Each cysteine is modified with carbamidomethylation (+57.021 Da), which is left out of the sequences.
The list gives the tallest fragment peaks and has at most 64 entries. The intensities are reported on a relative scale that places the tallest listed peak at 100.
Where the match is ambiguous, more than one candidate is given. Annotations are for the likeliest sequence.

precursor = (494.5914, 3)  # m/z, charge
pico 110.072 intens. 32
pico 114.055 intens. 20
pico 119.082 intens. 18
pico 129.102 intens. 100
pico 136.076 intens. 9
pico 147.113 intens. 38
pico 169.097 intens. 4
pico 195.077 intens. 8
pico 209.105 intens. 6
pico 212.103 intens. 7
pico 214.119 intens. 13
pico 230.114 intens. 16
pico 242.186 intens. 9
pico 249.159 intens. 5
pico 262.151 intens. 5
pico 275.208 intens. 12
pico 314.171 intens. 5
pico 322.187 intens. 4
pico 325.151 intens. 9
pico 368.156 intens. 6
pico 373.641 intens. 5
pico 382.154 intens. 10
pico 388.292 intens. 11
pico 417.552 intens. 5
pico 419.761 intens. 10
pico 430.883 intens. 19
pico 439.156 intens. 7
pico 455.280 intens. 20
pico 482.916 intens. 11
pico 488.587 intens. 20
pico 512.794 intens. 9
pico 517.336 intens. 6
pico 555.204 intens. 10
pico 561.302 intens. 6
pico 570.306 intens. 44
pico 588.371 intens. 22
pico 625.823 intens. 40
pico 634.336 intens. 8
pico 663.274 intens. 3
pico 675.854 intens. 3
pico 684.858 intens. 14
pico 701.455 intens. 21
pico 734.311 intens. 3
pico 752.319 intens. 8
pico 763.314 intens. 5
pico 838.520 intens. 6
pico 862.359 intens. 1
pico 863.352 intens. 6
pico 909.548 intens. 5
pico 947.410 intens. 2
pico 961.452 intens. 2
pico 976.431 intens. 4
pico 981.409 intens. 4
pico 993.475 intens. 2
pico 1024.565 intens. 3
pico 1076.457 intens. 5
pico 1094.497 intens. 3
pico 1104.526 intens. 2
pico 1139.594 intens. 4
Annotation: 147.113 [y1]; 275.208 [y2]; 388.292 [y3]; 517.336 [y4]; 588.371 [y5]; 701.455 [y6]; 838.520 [y7]; 419.761 [y7^2]; 909.548 [y8]; 455.280 [y8^2]; 512.794 [y9^2]; 570.306 [y10^2]; 634.336 [y11^2]; 684.858 [y12^2]; 114.055 [b1]; 129.102 [y1-H2O]; 561.302 [y10-H2O^2]; 625.823 [y11-NH3^2]; 675.854 [y12-H2O^2]; 325.151 [b3-H2O]; 555.204 [b5-H2O]; 382.154 [b7-H2O^2]; 1076.457 [b10-H2O]; 488.587 [precursor-H2O^3]; 209.105 [int AH]; 212.103 [int TQ-H2O]; 230.114 [int TQ]; 242.186 [int LK]; 314.171 [int LAE]; 322.187 [int AHL]; 439.156 [int DDAH]; 110.072 [H immonium]
Putative peptide: [Acetyl]-ATQDDAHLAELKK
Match confidence: 99%
Alternative assignments: none
Mods: acetylation on the N-terminus
Precursor mass error: +0.1 ppm
Intensity explained: 77%
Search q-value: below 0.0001
Organism: Caenorhabditis elegans
Observed mass: 1480.752 Da
Order taken from the database: none

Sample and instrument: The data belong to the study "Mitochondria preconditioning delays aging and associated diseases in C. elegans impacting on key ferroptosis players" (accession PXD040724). The sample was prepared from Caenorhabditis elegans. Proteins were subjected to digestion with trypsin. Instrument of acquisition: Q Exactive.